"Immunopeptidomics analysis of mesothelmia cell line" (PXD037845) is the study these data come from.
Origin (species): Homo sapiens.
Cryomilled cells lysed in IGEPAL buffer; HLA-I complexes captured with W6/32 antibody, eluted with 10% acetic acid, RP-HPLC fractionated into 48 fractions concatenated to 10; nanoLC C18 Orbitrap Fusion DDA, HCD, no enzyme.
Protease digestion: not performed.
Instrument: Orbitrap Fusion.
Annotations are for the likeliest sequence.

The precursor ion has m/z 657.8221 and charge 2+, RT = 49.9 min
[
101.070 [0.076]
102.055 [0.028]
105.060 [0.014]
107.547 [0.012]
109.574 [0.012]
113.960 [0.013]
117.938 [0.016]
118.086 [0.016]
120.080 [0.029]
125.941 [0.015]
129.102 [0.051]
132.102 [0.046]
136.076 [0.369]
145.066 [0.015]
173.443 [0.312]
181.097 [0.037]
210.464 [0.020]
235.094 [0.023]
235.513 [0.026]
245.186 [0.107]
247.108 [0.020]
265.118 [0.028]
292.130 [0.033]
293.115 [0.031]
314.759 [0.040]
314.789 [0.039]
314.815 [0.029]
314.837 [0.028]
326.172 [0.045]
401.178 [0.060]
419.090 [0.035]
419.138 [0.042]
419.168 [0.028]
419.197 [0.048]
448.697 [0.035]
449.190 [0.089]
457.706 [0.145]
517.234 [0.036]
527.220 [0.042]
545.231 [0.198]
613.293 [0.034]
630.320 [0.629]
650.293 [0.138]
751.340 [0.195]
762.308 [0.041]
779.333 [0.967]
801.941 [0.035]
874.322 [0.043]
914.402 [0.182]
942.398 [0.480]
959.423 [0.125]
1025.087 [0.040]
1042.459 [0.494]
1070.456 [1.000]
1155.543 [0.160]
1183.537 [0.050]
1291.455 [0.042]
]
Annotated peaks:
| m/z | ion |
|---|---|
| 132.102 | y1 +I |
| 245.186 | y2 +L |
| 293.115 | b2 +YE |
| 650.293 | b5 +RSN |
| 779.333 | b6 +E |
| 942.398 | b7 +Y |
| 1070.456 | b8 +Q |
| 1183.537 | b9 +L |
| 762.308 | b6-NH3 |
| 527.220 | b8-NH3++ |
| 265.118 | a2 |
| 751.340 | a6 |
| 914.402 | a7 |
| 1042.459 | a8 |
| 1155.543 | a9 |
| 292.130 | int YQ |
| 101.070 | immonium Q |
| 102.055 | immonium E |
| 136.076 | immonium Y |
Proposed peptide: YERSNEYQLI (confidence 99%)
Modified residues: none; Precursor error: +3.4 ppm; Explained intensity: 64%; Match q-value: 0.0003; From protein: Guanine nucleotide-binding protein G(s) subunit alpha isoforms short (GNAS, P63092)